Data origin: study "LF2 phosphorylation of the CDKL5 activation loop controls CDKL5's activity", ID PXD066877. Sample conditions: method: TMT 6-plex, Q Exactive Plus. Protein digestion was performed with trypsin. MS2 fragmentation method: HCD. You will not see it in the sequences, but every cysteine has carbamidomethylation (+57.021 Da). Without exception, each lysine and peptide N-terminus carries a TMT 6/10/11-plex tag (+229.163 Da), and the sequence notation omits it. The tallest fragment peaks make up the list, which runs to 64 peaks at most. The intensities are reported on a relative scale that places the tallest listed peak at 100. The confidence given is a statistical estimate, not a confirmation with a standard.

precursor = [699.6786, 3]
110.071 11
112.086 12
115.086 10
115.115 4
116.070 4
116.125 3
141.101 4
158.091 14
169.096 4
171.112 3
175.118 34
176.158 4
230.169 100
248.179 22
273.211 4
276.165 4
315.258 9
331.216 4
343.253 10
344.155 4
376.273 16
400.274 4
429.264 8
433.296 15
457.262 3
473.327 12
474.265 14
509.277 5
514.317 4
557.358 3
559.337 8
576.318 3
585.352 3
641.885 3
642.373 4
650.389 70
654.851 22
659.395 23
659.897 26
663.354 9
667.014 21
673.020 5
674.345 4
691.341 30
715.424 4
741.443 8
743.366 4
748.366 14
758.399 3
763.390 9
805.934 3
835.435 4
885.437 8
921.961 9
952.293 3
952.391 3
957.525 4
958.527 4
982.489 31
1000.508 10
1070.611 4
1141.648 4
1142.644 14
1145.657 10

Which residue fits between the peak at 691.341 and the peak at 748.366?
The distance between the peaks is 57.025, which fits the residue mass of glycine (G), 57.021.

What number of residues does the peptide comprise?
18 residues.

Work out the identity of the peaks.
175.118 [y1]; 474.265 [y4]; 674.345 [y6]; 331.216 [b1]; 576.318 [b4]; 691.341 [b5]; 748.366 [b6]; 509.277 [b8++]; 158.091 [y1-NH3]; 344.155 [y3-NH3]; 743.366 [y7-H3PO4]; 885.437 [y9-H3PO4]; 982.489 [y10-H3PO4]; 654.851 [y13-H3PO4++]; 663.354 [b12-H3PO4++]; 763.390 [b14-H3PO4++]; 667.014 [precursor-H3PO4+++]; 112.086 [immonium R-NH3]; 230.169 [intact tag]

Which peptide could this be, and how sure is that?
TSSADGLRPAAS[+79.9663]AELGER (almost certain)

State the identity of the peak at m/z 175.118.
Ion: y1. m/z: 175.118. Corresponds to the last residue (R), charge 1+.

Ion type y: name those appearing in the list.
y1, y4 and y6.